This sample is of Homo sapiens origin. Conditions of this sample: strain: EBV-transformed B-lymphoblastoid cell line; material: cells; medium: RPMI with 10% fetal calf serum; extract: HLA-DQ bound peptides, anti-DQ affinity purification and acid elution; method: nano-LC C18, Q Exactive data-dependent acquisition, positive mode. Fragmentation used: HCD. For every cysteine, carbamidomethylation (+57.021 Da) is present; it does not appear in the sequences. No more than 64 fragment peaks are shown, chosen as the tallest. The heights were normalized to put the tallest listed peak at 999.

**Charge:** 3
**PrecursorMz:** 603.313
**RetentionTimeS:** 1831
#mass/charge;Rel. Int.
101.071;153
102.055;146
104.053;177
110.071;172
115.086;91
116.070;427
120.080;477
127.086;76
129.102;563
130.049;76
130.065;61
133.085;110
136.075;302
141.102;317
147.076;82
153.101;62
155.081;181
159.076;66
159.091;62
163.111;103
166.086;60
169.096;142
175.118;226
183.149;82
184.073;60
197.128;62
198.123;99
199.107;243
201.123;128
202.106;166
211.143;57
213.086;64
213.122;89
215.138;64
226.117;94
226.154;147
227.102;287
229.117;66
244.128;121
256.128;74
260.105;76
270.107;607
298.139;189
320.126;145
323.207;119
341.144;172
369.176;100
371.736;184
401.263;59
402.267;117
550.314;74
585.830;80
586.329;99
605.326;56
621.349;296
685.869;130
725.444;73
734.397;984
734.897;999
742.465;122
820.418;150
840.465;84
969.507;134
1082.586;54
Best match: APGDPEAALEDNLARIR - 99%
Modified residues: none | Formula: C76H126N24O27 | Bond coverage: 9 of 16 | From protein: Mannosyl-oligosaccharide 1,2-alpha-mannosidase IA (MAN1A1, P33908) | Residues: 109-125 | Residues whose order the peaks leave open: A1-P2, L9-D11, N12-I16
What each peak is:
imm(E)	102.055
a2	141.102
b2	169.096
y1	175.118
a3	198.123
b3	226.117
int PGD	270.107
int PEA	298.139
b4	341.144
int PEAA	369.176
y6(2+)	371.736
y9(2+)	550.314
y10(2+)	585.830
y10(2+) M+1	586.329
y11(2+)	621.349
y12(2+)	685.869
y6-NH3	725.444
y13(2+)	734.397
y13(2+) M+1	734.897
y6	742.465
y15(2+)	820.418
y7-NH3	840.465
y8-NH3	969.507
y9-NH3	1082.586